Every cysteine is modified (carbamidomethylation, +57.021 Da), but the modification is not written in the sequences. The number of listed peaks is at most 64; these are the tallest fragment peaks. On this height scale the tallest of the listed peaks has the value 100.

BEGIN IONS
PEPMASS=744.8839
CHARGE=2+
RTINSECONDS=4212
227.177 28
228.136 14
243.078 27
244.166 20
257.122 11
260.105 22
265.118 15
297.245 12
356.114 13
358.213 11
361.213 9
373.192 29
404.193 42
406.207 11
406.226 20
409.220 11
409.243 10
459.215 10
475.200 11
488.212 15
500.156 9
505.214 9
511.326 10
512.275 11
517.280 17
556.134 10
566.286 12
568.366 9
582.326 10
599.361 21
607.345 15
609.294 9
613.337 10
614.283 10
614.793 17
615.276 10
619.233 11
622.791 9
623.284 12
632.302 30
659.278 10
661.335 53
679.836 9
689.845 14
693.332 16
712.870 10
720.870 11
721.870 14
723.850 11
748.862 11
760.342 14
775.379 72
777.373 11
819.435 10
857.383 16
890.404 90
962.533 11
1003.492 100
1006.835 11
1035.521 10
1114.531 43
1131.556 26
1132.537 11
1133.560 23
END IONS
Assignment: LIMQLDNGSLCPK (very high)
PTMs: only the fixed ones | Chemical formula: C63H109N17O20S2 | Calculated monoisotopic mass: 1487.7476 Da | Precursor error: +3.8 ppm | Bond coverage: 9 of 12 | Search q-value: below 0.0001 | Protein: Putative mannose 6-phosphate receptor-like protein C530.09c (SPBC530.09c, O59745) | Organism: Schizosaccharomyces pombe | Order not fixed by the main ion series: G8-S9, P12-K13
Peak labels:
| m/z | ion |
|---|---|
| 227.177 | b2+ |
| 244.166 | y2+ |
| 260.105 | int. MQ |
| 358.213 | b3+ |
| 373.192 | int. IMQ |
| 404.193 | y3+ |
| 517.280 | y4+ |
| 566.286 | y10++ |
| 582.326 | b5-NH3+ |
| 599.361 | b5+ |
| 622.791 | y11-H2O++ |
| 623.284 | y11-NH3++ |
| 661.335 | y6+ |
| 679.836 | y12-NH3++ |
| 775.379 | y7+ |
| 890.404 | y8+ |
| 1003.492 | y9+ |
| 1114.531 | y10-NH3+ |
| 1131.556 | y10+ |

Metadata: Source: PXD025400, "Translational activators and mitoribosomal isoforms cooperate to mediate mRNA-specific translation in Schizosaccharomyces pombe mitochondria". The specimen is from Schizosaccharomyces pombe 927. Recorded for this sample: material: mitochondria; extract: anti-cMyc immunoprecipitate. Protein cleavage by trypsin. Spectrometer: timsTOF Pro.